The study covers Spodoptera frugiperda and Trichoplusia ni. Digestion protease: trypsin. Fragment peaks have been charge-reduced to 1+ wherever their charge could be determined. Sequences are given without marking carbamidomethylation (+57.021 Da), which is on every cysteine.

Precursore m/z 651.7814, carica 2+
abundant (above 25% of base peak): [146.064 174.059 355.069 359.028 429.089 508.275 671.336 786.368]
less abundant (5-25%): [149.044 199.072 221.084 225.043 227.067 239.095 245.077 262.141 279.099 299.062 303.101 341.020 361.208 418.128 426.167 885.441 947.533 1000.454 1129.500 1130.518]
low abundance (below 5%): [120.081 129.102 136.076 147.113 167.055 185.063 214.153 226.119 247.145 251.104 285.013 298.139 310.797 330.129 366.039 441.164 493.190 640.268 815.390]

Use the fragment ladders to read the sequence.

Neutral precursor mass: 1301.548 Da, from m/z 651.7814 at charge 2+.

y-ion ladder, read starting at the C-terminus, from H2O plus a proton (19.018):
y1 147.113: +128.095 = K
y2 262.141: +115.028 = D
y3 361.208: +99.067 = V
y4 508.275: +147.067 = F
y5 671.336: +163.061 = Y
y6 786.368: +115.032 = D
y7 885.441: +99.073 = V
y8 1000.454: +115.013 = D
y9 1129.500: +129.046 = E
From: last y ion; to: whole peptide (MH+); difference: 173.06 = M with the terminal +42.01

Beginning at a proton (1.007), read the b ions from the N-terminus:
b1 174.059: +173.052 = M with the terminal +42.01
b2 303.101: +129.042 = E
b3 418.128: +115.027 = D

Peptide: [Acetyl]-MEDVDYFVDK | calculated mass: 1301.549 Da.

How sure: almost certain
Fragment annotation:
786.368  y6
146.064  a1
671.336  y5
174.059  b1
508.275  y4
262.141  y2
1000.454  y8
245.077  int. ED
885.441  y7
361.208  y3
418.128  b3
426.167  int. DYF
227.067  int. ED-18
303.101  b2
1129.500  y9
279.099  int. DY
493.190  int. DVDY
147.113  y1
330.129  int. DVD
120.081  imm(F)
136.076  imm(Y)
251.104  int. DY-28
247.145  int. FV
129.102  y1-18